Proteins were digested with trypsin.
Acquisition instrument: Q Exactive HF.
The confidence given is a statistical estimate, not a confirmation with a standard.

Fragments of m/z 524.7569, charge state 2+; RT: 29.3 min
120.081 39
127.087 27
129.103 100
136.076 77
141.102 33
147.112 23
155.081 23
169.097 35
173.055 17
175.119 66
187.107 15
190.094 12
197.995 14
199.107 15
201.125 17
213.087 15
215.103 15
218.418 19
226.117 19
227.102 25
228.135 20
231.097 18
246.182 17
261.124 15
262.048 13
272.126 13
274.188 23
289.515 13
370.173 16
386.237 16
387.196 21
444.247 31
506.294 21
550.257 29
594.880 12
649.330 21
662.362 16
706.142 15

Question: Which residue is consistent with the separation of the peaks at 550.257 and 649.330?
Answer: A difference of 99.073 is observed; it matches valine (V), residue mass 99.068.

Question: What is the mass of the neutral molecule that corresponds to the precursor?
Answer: Using (m/z − 1.00728) × 2, the mass is 1047.499 Da.

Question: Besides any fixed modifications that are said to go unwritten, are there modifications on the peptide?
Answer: No reportable modification.

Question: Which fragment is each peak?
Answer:
175.119 y1 +R
387.196 y3 +PD
550.257 y4 +Y
649.330 y5 +V
173.055 b2 +GD
272.126 b3 +V
370.173 y3-NH3
136.076 imm(Y)

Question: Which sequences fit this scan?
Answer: GDVQVYPDR, probability 0.99

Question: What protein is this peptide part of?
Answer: Elongation factor 2 (IFM46972_04705, A0A8H3RXQ3, Aspergillus udagawae), residues 259 to 267 (not unique: other genes encoding it, 4).